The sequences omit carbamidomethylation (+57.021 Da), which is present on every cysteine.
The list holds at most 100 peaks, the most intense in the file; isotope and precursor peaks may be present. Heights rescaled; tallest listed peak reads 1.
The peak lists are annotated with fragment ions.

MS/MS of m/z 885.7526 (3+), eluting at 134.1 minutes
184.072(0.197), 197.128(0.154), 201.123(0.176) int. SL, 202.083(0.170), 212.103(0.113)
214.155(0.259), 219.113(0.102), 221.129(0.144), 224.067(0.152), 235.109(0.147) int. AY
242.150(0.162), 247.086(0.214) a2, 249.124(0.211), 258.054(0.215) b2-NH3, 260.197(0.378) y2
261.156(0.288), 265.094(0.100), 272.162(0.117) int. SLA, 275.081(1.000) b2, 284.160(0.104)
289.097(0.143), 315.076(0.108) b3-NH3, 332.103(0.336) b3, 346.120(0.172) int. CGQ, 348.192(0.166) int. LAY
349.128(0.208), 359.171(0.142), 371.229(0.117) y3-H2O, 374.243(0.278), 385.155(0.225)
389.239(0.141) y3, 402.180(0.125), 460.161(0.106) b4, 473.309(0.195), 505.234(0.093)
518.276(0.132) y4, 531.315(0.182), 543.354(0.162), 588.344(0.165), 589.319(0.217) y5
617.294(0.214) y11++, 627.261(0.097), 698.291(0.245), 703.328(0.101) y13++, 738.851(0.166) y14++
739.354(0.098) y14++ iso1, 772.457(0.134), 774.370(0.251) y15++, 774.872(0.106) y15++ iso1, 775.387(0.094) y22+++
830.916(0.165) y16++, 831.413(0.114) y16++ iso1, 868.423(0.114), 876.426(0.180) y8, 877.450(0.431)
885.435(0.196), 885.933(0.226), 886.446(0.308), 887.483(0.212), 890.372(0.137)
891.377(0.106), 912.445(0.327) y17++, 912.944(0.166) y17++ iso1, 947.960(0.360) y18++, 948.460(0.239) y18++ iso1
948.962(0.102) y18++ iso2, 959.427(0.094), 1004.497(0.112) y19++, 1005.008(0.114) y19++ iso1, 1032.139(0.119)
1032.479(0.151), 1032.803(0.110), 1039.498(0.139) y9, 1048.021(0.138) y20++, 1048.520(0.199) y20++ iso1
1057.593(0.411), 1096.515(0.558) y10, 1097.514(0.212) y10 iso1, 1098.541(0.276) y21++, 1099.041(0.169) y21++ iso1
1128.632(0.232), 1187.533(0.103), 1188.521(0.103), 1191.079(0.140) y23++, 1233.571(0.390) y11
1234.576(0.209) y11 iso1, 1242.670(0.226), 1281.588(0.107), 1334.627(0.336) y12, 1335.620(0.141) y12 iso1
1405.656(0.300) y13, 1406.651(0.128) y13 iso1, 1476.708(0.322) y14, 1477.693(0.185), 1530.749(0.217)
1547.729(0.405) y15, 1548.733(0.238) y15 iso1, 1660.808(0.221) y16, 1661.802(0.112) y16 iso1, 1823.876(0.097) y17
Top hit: NCGQTSLAYLAAATHGYSAEAEELK, 99%
Modifications: only the fixed ones; Theoretical neutral mass: 2654.2282 Da; Bond coverage: 20 of 24; Protein match: Coatomer subunit alpha (copa-1, Q9N4H7); Residues the ladder does not order: N1-C2, S18-E20, L24-K25
Probably mixed in: QLCQNAGLDALDVLNK [z=2] - b2 242.150, y2 261.156, b3 402.180, y4 473.309, y7 772.457, y8 887.483, y10 1057.593, y11 1128.632, y12 1242.670, y14 1530.749

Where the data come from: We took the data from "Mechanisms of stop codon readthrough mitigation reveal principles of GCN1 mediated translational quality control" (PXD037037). Species listed for the study: Caenorhabditis elegans and Homo sapiens. The sample was digested using trypsin. Acquired on Q Exactive HF with HCD.